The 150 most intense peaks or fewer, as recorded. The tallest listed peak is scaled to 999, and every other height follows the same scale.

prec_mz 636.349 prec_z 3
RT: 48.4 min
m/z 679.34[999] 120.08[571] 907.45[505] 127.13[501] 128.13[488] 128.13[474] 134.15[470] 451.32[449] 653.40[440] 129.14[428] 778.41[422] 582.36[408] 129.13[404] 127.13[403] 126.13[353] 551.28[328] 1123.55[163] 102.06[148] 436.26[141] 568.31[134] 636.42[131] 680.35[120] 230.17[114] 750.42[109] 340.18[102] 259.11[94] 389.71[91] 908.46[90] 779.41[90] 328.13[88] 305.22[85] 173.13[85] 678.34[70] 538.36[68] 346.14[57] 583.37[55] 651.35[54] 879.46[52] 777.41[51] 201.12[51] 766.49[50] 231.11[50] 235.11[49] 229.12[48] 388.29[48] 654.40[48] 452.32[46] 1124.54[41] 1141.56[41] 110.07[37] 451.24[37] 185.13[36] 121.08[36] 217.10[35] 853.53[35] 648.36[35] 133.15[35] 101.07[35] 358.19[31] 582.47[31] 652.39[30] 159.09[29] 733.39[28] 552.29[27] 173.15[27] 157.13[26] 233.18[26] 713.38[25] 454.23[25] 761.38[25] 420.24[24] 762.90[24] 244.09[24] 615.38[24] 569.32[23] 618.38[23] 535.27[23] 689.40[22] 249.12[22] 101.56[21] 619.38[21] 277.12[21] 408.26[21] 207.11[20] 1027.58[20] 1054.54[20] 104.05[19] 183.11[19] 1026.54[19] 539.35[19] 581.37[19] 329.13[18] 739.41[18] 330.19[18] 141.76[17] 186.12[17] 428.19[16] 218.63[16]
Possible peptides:
#1 [TMTpro]-MDQVEFSIAMK[TMTpro], 99%
Mods: a TMTpro tag on the N-terminus and a TMTpro tag on K11 | Elemental formula: C72[13C]14H141N15[15N]4O24S2 | Theoretical neutral mass: 1906.0189 Da | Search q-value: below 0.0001 | Taxon: Mus musculus | Neutral mass: 1906.025 Da
Annotated peaks: y(1) +K[TMTpro] 451.32; y(2) +M 582.36; y(3) +A 653.40; y(4) +I 766.49; b(1) +[TMTpro]-M 436.26; b(2) +D 551.28; b(3) +Q 679.34; b(4) +V 778.41; b(5) +E 907.45; b(7) +FS 1141.56; b(4)-NH3 761.38; b(7)-H2O 1123.55; a(1) 408.26; a(3) 651.35; a(4) 750.42; a(5) 879.46; internal-IA-CO 157.13; internal-SI-CO 173.13; internal-SI-H2O 183.11; internal-IA 185.13; internal-SI 201.12; internal-FS-CO 207.11; internal-FS-H2O 217.10; internal-VE 229.12; internal-FS 235.11; internal-DQ 244.09; internal-EF-CO 249.12; internal-EF-H2O 259.11; internal-EF 277.12; Q immonium 101.07; E immonium 102.06; M immonium 104.05; F immonium 120.08; whole tag 305.22; reporter 126.13; reporter 127.13; reporter 127.13; reporter 128.13; reporter 128.13; reporter 129.13; reporter 129.14; reporter 133.15; reporter 134.15; F immonium 13C 121.08; y(1) 13C 452.32; b(2) 13C 552.29; y(2) 13C 583.37; y(3) 13C 654.40; b(3) 13C 680.35; b(4) 13C 779.41; b(5) 13C 908.46; b(7)-H2O 13C 1124.54

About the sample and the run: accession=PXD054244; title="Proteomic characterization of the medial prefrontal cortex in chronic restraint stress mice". The sample comes from Mus musculus. Enzymatic digestion was performed using trypsin. Spectra were acquired on Orbitrap Fusion Lumos.